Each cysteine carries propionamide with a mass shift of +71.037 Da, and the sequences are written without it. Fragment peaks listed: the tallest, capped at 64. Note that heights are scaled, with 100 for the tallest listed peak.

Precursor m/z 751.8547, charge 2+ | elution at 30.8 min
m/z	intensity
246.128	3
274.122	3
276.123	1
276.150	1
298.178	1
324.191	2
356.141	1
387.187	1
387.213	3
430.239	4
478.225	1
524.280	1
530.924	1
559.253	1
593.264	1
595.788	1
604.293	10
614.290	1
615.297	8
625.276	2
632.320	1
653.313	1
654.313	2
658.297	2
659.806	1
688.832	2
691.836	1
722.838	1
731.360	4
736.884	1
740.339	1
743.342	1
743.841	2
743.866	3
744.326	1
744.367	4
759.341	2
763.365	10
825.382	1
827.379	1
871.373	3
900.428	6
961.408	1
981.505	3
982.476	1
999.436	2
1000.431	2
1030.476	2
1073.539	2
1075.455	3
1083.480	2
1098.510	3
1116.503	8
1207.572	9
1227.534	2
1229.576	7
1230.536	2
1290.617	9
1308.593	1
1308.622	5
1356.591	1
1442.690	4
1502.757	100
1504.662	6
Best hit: CVISEHMQVEEK (prob. 0.99)
Precursor mass error: +2.9 ppm
Cleavages seen: 9 of 11
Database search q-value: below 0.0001
From protein: Gasdermin-E (GSDME, O60443)
Residues: 168-179
Organism: Homo sapiens
Observed mass: 1501.695 Da
Order not shown by the fragments: C1-V2, S4-E5
Peaks accounted for: 246.13 a2; 274.12 b2; 276.15 y2; 387.19 y3-H2O; 387.21 b3; 614.29 b10 2+; 615.30 y10 2+; 632.32 y5; 740.34 b6; 743.34 parent-NH3 2+; 743.84 parent-NH3 2+ isotope; 763.37 y6; 871.37 b7; 900.43 y7; 999.44 b8; 1000.43 b8 isotope; 1098.51 b9; 1116.50 y9; 1227.53 b10; 1229.58 y10; 1356.59 b11

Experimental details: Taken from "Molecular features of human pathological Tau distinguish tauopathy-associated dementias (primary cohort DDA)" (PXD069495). The sample originates from Homo sapiens. The peptides result from digestion with trypsin. Spectra from timsTOF Pro.